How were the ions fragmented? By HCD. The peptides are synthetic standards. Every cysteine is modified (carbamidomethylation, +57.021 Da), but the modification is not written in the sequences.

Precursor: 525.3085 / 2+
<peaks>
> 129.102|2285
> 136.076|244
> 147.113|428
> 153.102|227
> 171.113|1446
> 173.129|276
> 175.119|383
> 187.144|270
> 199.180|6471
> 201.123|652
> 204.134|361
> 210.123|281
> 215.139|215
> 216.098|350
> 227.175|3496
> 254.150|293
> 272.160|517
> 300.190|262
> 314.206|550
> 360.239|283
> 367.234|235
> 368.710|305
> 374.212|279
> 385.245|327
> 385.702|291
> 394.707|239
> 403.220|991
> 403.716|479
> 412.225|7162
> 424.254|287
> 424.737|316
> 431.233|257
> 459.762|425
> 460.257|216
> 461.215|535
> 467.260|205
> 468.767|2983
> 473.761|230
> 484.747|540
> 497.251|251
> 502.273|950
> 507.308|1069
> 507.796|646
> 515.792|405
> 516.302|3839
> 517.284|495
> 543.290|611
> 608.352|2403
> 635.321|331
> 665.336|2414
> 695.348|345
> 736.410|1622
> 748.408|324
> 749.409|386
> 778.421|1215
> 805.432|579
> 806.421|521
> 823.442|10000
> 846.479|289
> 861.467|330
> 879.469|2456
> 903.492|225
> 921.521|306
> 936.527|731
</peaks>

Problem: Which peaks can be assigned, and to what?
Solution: 129.10 -> y1-18; 147.11 -> y1; 173.13 -> internal-LS-28; 199.18 -> a2; 201.12 -> internal-LS; 204.13 -> y2; 216.10 -> internal-SQ; 227.18 -> b2; 314.21 -> b3; 360.24 -> y3; 368.71 -> y6^2; 403.22 -> y7-18^2; 412.23 -> y7^2; 424.25 -> b4-18; 459.76 -> y8-18^2; 460.26 -> y8-17^2; 468.77 -> y8^2; 507.31 -> y4; 516.30 -> parent-18^2; 608.35 -> y5; 736.41 -> y6; 805.43 -> y7-18; 806.42 -> y7-17; 823.44 -> y7; 846.48 -> b7; 936.53 -> y8

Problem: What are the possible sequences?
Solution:
1) LLSQTFRGK (99%)